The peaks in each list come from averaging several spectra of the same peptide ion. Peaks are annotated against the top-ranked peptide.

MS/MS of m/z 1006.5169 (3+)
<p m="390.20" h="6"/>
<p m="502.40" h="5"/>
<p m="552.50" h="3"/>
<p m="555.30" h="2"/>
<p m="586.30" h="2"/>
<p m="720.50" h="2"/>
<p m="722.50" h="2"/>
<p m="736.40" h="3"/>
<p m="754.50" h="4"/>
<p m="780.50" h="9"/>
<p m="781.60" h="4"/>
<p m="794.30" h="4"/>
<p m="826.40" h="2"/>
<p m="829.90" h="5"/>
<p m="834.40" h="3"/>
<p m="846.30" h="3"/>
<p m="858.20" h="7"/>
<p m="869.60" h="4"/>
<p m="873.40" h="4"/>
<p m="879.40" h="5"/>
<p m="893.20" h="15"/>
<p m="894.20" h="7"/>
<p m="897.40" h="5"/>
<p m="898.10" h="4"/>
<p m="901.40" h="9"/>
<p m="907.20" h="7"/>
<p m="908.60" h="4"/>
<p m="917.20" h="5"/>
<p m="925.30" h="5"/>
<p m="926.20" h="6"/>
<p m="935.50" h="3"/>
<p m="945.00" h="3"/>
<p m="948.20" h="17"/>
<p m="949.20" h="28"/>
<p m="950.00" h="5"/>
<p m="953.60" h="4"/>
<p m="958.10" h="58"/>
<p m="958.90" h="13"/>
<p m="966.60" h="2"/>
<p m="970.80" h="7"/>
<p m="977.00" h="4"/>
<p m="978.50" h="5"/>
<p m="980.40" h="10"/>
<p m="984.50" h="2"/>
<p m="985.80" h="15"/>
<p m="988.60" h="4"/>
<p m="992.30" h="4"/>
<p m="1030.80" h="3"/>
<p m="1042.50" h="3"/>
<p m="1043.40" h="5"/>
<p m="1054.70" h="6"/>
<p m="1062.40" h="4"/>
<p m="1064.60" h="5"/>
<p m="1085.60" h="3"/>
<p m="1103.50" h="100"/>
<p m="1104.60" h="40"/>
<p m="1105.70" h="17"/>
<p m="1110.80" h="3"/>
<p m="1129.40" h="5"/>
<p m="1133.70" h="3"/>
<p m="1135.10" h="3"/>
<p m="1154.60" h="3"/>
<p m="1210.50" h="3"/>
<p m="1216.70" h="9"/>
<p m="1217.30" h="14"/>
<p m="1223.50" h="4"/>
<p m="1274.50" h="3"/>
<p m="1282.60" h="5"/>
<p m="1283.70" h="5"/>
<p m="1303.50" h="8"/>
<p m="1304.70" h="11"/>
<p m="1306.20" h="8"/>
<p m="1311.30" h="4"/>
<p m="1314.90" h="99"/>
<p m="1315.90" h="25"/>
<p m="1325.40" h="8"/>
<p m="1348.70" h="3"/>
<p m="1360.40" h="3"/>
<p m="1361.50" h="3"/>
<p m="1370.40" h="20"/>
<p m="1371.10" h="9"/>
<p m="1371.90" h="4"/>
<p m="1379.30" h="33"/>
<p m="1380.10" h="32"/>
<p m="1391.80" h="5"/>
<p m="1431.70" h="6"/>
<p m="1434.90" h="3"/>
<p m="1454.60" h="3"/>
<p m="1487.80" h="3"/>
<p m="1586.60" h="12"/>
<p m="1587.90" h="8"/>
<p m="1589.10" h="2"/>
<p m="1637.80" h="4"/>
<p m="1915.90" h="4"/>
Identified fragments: b5+ (586.30) | y6+ (780.50) | y6+ 13C (781.60) | y7+ (893.20) | y7+ 13C (894.20) | y16++ (898.10) | b16++ (901.40) | b17-H2O++ or b17-NH3++ (949.20) | b17++ (958.10) | y9+ (1103.50) | y9+ 13C (1104.60) | y20++ (1135.10) | y10+ or y21++ (1216.70) | b10+ (1223.50) | y11+ (1303.50) | b23-H2O++ or y23-NH3++ (1306.20) | b23++ or y23++ (1314.90) | b11+ (1360.40) | b11+ 13C (1361.50) | y24-H2O++ or y24-NH3++ (1370.40) | y24++ (1379.30) | y14+ (1586.60)
Candidates, best first:
1) LM[Oxidation]EPVYM[Oxidation]VEVHAPADSLPIIYDLLTR, 99%
Calculated mass: 3016.5290 Da
Explained intensity: 53%
Backbone bonds with an ion: 11 of 25
Protein: Pre-mRNA-splicing factor cwf10 (cwf10, O94316)
Order not fixed by the main ion series: L1-M2, E3-V5, M7-V10, P13-D15, P18-I19, Y21-R26

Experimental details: The sample originates from Schizosaccharomyces pombe. Fragmentation | CID. Fragment m/z values are accurate only to about 0.5.